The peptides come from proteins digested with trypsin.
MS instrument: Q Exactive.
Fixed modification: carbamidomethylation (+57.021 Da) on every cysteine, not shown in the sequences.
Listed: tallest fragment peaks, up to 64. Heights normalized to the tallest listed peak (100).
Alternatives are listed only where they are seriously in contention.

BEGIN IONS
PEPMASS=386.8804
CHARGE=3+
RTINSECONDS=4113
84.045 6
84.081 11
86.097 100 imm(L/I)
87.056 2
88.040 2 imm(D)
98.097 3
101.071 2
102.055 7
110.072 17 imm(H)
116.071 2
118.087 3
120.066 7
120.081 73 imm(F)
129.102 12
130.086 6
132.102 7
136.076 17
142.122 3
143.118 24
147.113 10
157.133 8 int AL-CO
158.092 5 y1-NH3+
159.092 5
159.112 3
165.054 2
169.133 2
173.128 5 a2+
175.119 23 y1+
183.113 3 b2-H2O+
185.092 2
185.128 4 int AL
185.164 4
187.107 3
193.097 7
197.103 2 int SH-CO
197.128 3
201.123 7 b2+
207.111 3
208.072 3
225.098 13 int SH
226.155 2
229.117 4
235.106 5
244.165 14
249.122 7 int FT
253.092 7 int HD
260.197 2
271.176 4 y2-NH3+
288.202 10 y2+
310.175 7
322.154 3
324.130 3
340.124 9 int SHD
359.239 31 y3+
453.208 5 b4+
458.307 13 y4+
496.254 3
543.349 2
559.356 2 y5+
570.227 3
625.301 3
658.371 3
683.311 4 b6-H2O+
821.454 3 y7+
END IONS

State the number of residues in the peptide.
Residues: 10.

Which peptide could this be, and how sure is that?
* ISHDFTVALR, very strong, 99%

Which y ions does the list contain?
y1, y2, y3, y4, y5 and y7.

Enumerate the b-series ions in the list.
b2 and b4.

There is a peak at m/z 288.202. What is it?
The ion y2+ accounts for m/z 288.202: the last 2 residues (LR), charge 1+.